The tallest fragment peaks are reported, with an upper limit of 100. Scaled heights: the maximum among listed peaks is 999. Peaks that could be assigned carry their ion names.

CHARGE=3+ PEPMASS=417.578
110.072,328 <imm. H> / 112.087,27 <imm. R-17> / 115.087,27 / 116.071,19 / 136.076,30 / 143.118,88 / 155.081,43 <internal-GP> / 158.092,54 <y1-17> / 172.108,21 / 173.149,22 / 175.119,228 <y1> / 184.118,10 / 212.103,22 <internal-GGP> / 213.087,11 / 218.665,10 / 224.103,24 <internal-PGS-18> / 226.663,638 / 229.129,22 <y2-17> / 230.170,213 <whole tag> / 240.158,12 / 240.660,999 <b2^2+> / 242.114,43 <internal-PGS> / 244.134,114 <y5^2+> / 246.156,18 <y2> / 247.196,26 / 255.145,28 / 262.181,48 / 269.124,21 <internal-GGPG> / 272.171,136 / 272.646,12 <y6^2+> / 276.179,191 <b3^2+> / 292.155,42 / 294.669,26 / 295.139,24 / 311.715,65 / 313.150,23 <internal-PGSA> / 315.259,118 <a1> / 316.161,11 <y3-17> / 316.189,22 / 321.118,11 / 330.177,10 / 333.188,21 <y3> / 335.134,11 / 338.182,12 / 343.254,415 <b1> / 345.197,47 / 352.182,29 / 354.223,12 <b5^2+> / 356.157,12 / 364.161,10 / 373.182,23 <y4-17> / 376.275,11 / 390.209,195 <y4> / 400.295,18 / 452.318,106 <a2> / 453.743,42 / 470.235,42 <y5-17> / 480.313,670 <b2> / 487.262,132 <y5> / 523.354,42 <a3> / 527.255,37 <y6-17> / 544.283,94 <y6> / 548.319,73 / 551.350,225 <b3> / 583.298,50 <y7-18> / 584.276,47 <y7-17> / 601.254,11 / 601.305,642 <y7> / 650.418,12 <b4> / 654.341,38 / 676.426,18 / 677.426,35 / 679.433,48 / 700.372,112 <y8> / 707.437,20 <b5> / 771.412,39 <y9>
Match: (tmt)-LHAVGGPGSAR, probability 0.90; alternatively (tmt)-LHASNQVPR, probability 0.05
The evidence is split between these peptides.
Modifications: a TMT 6/10/11-plex tag on the N-terminus | Monoisotopic mass: 1249.7094 Da | Matched intensity: 76% | Bond coverage: 10 of 10 | Neutral mass: 1249.712 Da

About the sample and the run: The sample material stems from Rattus norvegicus. Proteins were subjected to digestion with trypsin. Run on Q Exactive, fragmented with HCD.